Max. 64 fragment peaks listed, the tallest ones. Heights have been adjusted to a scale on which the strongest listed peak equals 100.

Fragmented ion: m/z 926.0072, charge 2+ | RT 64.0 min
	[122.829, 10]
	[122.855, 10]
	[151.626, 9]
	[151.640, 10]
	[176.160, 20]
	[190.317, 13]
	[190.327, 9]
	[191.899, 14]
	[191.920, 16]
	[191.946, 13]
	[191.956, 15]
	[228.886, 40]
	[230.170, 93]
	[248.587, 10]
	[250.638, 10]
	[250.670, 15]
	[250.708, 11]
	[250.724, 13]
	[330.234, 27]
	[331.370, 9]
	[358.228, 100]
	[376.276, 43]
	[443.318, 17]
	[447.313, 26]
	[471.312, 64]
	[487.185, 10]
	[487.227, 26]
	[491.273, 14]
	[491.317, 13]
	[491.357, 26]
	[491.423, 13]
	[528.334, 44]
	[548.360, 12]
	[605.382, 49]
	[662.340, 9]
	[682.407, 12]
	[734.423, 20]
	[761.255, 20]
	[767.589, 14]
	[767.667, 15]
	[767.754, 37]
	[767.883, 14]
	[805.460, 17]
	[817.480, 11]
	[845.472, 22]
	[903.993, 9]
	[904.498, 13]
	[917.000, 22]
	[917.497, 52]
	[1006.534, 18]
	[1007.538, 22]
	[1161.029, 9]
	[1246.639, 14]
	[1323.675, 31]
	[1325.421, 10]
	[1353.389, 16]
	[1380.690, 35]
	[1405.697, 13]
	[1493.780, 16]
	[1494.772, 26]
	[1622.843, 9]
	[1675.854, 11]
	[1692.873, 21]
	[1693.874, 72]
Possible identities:
#1 [TMT6plex]-QLGPGYSNAEGTAK[TMT6plex]: very high, 99%
Modifications: a TMT 6/10/11-plex tag on the N-terminus and a TMT 6/10/11-plex tag on K14 | Elemental formula: C75[13C]8H133N19[15N]2O26 | Calculated mass: 1849.9940 Da | Mass error: +3.2 ppm | Explained intensity: 55% | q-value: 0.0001 | Order taken from the database: P4-G5, S7-N8
Assigned peaks:
	[122.829, 10] n/a
	[122.855, 10] n/a
	[151.626, 9] n/a
	[151.640, 10] n/a
	[176.160, 20] n/a
	[190.317, 13] n/a
	[190.327, 9] n/a
	[191.899, 14] n/a
	[191.920, 16] n/a
	[191.946, 13] n/a
	[191.956, 15] n/a
	[228.886, 40] n/a
	[230.170, 93] whole tag
	[248.587, 10] n/a
	[250.638, 10] n/a
	[250.670, 15] n/a
	[250.708, 11] n/a
	[250.724, 13] n/a
	[330.234, 27] a1+
	[331.370, 9] n/a
	[358.228, 100] b1+
	[376.276, 43] y1+
	[443.318, 17] a2+
	[447.313, 26] y2+
	[471.312, 64] b2+
	[487.185, 10] n/a
	[487.227, 26] n/a
	[491.273, 14] n/a
	[491.317, 13] n/a
	[491.357, 26] n/a
	[491.423, 13] n/a
	[528.334, 44] b3+
	[548.360, 12] y3+
	[605.382, 49] y4+
	[662.340, 9] y11++
	[682.407, 12] b5+
	[734.423, 20] y5+
	[761.255, 20] n/a
	[767.589, 14] n/a
	[767.667, 15] n/a
	[767.754, 37] n/a
	[767.883, 14] n/a
	[805.460, 17] y6+
	[817.480, 11] a6+
	[845.472, 22] b6+
	[903.993, 9] n/a
	[904.498, 13] n/a
	[917.000, 22] parent-H2O++
	[917.497, 52] parent-NH3++
	[1006.534, 18] y8+
	[1007.538, 22] y8+ M+1
	[1161.029, 9] n/a
	[1246.639, 14] n/a
	[1323.675, 31] y11+
	[1325.421, 10] n/a
	[1353.389, 16] n/a
	[1380.690, 35] y12+
	[1405.697, 13] n/a
	[1493.780, 16] y13+
	[1494.772, 26] y13+ M+1
	[1622.843, 9] n/a
	[1675.854, 11] n/a
	[1692.873, 21] n/a
	[1693.874, 72] n/a

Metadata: Organism of origin: Lacticaseibacillus rhamnosus. Sample details: strain: BS-Pro-8 (KCTC 15876BP); material: bacterial vesicles (extracellular vesicles and cell-derived vesicles, pooled); method: TMT 6-plex, nano-LC C18, Orbitrap Exploris 480; tmt channels: extracellular vesicles and cell-derived vesicles. The protein sample was treated with trypsin for digestion. Peptide fragmentation: HCD.